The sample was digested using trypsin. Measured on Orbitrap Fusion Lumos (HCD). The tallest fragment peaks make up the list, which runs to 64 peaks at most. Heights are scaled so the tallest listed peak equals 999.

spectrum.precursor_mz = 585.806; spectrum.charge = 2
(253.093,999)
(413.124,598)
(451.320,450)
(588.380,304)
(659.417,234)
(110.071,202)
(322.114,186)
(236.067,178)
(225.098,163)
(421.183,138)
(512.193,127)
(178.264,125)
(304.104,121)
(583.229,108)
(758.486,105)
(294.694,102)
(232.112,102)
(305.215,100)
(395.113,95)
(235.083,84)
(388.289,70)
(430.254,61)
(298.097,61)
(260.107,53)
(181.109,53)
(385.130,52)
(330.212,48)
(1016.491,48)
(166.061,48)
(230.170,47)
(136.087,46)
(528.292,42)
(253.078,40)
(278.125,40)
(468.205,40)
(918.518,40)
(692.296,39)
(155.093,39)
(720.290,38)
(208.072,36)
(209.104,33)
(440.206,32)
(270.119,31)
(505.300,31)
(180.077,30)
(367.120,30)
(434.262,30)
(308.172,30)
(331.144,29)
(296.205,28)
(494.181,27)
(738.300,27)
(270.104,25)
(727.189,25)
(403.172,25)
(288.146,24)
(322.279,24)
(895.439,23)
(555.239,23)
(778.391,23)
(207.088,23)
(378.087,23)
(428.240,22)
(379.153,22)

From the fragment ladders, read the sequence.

Precursor m/z = 585.806, charge = 2+, neutral mass = 1169.597 Da.

With water plus a proton (19.018) as the starting point, the y ladder from the C-terminus reads:
y1 451.320: +432.302 = K(+304.21)
y2 588.380: +137.060 = H
y3 659.417: +71.037 = A
y4 758.486: +99.069 = V
y5 918.518: +160.032 = C(+57.02)
Delta mass, final y ion to intact peptide (MH+): 252.09 = possibly D + H

Starting from a proton (1.007), the b series reads from the N-terminus:
b2 253.093: +252.086 = possibly D + H
b3 413.124: +160.031 = C(+57.02)
b4 512.193: +99.069 = V
b5 583.229: +71.036 = A
b6 720.290: +137.061 = H
Difference between MH+ less water and the last b ion: 432.30 = K(+304.21)

From these steps alone: {252.086}C(+57.02)VAHK(+304.21).

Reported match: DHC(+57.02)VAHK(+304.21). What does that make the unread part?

Gap 252.086 -> DH (252.086)
The peptide's calculated mass is 1169.594 Da.

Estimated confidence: 0.99
Identified fragments:
| m/z | ion |
|---|---|
| 110.07 | immonium H |
| 181.11 | AH-CO internal |
| 209.10 | AH internal |
| 225.10 | a2 |
| 232.11 | C(+57.02)V-CO internal |
| 235.08 | b2-H2O |
| 253.09 | b2 |
| 260.11 | C(+57.02)V internal |
| 270.10 | HC(+57.02)-CO internal |
| 298.10 | HC(+57.02) internal |
| 305.22 | intact tag |
| 308.17 | VAH internal |
| 331.14 | C(+57.02)VA internal |
| 385.13 | a3 |
| 395.11 | b3-H2O |
| 413.12 | b3 |
| 451.32 | y1 |
| 468.21 | HC(+57.02)VA internal |
| 494.18 | b4-H2O |
| 512.19 | b4 |
| 528.29 | y6 2+ |
| 555.24 | a5 |
| 583.23 | b5 |
| 588.38 | y2 |
| 659.42 | y3 |
| 692.30 | a6 |
| 720.29 | b6 |
| 758.49 | y4 |
| 918.52 | y5 |